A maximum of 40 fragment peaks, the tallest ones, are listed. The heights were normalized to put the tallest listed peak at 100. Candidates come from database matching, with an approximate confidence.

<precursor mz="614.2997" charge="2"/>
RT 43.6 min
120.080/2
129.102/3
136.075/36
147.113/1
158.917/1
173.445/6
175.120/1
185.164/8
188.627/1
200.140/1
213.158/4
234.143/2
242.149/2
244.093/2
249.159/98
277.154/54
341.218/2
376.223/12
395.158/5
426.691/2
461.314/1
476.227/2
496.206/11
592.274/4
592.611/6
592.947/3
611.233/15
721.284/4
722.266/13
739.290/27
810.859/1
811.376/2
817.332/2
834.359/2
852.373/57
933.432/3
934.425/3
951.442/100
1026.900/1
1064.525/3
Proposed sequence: YIVLQDTC[+58.0055]SK (prob. 99%)
Formula: C53H86N12O19S
Error: -0.4 ppm
Intensity explained: 93%
Backbone bonds with an ion: 9 of 9
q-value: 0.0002
Protein match: Collagen alpha-2(V) chain (COL5A2, P05997)
Location: 1443-1452
Taxon: Homo sapiens
Fragment annotation:
- y1, 147.113
- y2, 234.143
- y3, 395.158
- y4, 496.206
- y5, 611.233
- y6, 739.290
- y7, 852.373
- y7(2+), 426.691
- y8, 951.442
- y8(2+), 476.227
- y9, 1064.525
- b2, 277.154
- b3, 376.223
- y1-H2O, 129.102
- y6-H2O, 721.284
- y6-NH3, 722.266
- y7-H2O, 834.359
- y8-H2O, 933.432
- a2, 249.159
- int(IV-CO), 185.164
- int(IV), 213.158
- int(LQ), 242.149
- int(QD), 244.093
- int(VLQ), 341.218
- Y immonium, 136.075

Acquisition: The sample material stems from Homo sapiens. Cleaved with trypsin. Data acquired on Orbitrap Fusion.